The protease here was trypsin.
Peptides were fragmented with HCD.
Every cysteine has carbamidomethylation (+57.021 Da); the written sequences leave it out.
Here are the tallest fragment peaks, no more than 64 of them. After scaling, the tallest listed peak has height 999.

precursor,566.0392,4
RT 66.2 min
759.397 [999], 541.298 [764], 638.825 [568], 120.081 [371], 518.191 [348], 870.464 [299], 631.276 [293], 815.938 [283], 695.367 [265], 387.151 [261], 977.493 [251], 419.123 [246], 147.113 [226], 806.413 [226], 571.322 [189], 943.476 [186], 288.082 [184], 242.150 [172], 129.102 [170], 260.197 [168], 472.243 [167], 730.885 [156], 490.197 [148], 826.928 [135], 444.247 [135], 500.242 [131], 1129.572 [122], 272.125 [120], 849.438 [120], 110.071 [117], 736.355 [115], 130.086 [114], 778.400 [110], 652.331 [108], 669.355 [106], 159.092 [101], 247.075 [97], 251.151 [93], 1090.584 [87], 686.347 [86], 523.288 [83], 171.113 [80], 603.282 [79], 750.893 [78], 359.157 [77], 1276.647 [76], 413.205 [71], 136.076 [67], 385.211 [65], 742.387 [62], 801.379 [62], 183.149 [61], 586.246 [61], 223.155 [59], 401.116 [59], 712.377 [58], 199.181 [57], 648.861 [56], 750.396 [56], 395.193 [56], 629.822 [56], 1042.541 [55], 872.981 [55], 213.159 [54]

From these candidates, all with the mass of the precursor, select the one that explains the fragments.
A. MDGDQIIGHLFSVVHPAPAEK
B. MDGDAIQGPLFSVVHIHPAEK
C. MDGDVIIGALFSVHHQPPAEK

C
The b and y ions that match come to 4 for A, 4 for B and 20 for C.

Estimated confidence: very high, 99%
Annotated peaks: y1 = 147.113, y4 = 444.247, y5 = 541.298, y6 = 669.355, y7 = 806.413, y8 = 943.476, y8^2 = 472.243, y9 = 1042.541, y10 = 1129.572, y11 = 1276.647, y11^2 = 638.825, y12^2 = 695.367, y13^2 = 730.885, y14^2 = 759.397, y15^2 = 815.938, b2 = 247.075, b4 = 419.123, b5 = 518.191, b6 = 631.276, b8 = 801.379, y1-H2O = 129.102, y1-NH3 = 130.086, y5-H2O = 523.288, y6-NH3 = 652.331, y11-H2O^2 = 629.822, y14-H2O^2 = 750.396, b4-H2O = 401.116, a5 = 490.197, a6 = 603.282, internal-IG = 171.113, internal-VI = 213.159, internal-IGA = 242.150, internal-GDV = 272.125, internal-DGD = 288.082, internal-GDVI = 385.211, internal-DGDV = 387.151, internal-PPAE = 395.193, immonium H = 110.071, immonium F = 120.081, y14-H2O^2 iso1 = 750.893